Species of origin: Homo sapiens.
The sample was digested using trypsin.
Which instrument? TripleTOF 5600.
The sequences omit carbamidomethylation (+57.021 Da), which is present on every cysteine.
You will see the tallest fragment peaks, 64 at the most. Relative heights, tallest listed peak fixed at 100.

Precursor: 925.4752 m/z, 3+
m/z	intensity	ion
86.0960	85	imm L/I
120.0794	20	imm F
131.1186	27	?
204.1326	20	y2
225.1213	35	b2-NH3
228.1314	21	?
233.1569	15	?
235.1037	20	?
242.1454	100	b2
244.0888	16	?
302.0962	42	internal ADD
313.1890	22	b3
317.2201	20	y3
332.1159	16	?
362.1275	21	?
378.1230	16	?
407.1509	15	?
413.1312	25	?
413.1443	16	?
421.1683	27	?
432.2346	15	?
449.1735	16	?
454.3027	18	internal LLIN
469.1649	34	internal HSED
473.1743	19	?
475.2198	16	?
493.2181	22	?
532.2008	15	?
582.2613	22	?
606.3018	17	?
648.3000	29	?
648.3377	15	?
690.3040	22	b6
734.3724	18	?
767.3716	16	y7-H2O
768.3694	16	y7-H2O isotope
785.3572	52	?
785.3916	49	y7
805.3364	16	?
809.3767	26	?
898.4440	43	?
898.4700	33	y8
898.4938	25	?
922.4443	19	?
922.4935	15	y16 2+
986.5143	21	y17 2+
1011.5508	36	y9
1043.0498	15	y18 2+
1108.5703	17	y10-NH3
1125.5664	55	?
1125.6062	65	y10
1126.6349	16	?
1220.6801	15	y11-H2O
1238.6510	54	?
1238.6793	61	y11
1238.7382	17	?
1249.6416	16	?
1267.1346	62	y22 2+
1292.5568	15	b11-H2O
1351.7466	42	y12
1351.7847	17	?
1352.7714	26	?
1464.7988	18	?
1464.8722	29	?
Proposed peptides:
#1 LQADDFLQDYTLLINILHSEDLGK, almost certain, 99%
Mods: none
Mass error: -4.9 ppm
From protein: SUMO-activating enzyme subunit 2 (UBA2, Q9UBT2)
Organism: Homo sapiens
Neutral mass: 2773.404 Da
Order taken from the database: L1-Q2, D4-F6, D9-L12, H18-D21, G23-K24